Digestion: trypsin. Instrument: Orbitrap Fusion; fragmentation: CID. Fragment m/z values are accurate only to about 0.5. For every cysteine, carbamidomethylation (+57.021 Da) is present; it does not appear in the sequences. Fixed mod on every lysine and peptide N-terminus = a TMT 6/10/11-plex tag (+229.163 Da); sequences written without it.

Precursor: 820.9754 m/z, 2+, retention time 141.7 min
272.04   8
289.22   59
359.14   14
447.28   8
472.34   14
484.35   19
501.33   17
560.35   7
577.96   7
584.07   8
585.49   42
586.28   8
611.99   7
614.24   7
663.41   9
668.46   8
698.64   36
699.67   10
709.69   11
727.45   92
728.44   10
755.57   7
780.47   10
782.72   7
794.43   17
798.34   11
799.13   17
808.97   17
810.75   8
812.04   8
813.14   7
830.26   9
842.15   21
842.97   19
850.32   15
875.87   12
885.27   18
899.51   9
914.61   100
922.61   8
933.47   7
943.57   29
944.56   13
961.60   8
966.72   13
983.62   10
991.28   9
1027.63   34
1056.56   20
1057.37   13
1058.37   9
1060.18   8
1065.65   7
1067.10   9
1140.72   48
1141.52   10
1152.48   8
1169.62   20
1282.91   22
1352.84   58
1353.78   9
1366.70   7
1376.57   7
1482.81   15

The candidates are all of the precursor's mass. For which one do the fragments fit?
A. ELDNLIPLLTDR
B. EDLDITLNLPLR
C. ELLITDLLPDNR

Result: C, ELLITDLLPDNR. The b and y ion matches total 5 for A, 5 for B and 18 for C.

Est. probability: 0.99
Ion assignments: 289.22 = y2 | 501.33 = y4 | 614.24 = y5 | 727.45 = y6 | 943.57 = y8 | 1056.56 = y9 | 1169.62 = y10 | 1282.91 = y11 | 359.14 = b1 | 472.34 = b2 | 698.64 = b4 | 914.61 = b6 | 1027.63 = b7 | 1140.72 = b8 | 1352.84 = b10 | 272.04 = y2-NH3 | 484.35 = y4-NH3 | 585.49 = b3 or y10^2 | 812.04 = precursor-H2O^2 | 699.67 = b4+i | 728.44 = y6+i | 944.56 = y8+i | 1057.37 = y9+i | 1141.52 = b8+i | 1353.78 = b10+i